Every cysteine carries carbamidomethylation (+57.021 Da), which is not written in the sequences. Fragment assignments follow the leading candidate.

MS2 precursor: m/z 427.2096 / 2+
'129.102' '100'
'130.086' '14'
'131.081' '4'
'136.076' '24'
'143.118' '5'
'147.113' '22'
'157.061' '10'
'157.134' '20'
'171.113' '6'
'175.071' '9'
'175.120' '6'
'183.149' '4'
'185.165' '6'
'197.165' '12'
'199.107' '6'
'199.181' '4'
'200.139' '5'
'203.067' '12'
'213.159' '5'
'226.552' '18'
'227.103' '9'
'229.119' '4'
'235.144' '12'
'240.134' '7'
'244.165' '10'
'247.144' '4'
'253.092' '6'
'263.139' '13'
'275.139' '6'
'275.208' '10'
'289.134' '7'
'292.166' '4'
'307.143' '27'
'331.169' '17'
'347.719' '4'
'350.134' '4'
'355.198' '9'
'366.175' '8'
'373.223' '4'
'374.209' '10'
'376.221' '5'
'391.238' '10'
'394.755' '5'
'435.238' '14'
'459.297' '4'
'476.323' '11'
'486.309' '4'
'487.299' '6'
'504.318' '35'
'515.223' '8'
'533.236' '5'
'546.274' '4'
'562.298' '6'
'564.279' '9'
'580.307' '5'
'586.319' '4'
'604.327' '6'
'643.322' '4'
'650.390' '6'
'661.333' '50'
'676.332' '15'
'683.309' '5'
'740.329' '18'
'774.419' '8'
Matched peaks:
- y1 +K, 147.113
- y2 +P, 244.165
- y5 +YEM[+15.9949], 683.309
- y6 +G, 740.329
- b2 +LG, 171.113
- y1-H2O, 129.102
- y1-NH3, 130.086
- y6-CH4SO, 676.332
- a2, 143.118
- imm. Y, 136.076
Candidate: LGYEM[+15.9949]PK, probable, 90%
Modified residues: oxidation on M5
Formula: C38H60N8O12S
Matched intensity: 31%
Probable co-eluting peptide: KYVIIPEKCK, 3+, precursor 426.58. Ions: b2 292.166, y2 307.143, y3 435.238, b4 504.318, y4 564.279, y5 661.333, y6 774.419

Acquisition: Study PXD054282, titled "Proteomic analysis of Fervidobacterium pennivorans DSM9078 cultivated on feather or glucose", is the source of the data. Source species: Fervidobacterium pennivorans DSM 9078. The study asks which enzymes the thermophilic anaerobe Fervidobacterium pennivorans DSM 9078 uses to degrade chicken feather keratin. Cells were grown with feather or glucose as the sole carbon source, and both the cellular proteome and the exoproteome were analysed by label-free shotgun proteomics. Experimental condition: strain: DSM 9078; genome: CP003260. Proteins were digested with trypsin. Instrument of acquisition: Orbitrap Exploris 480.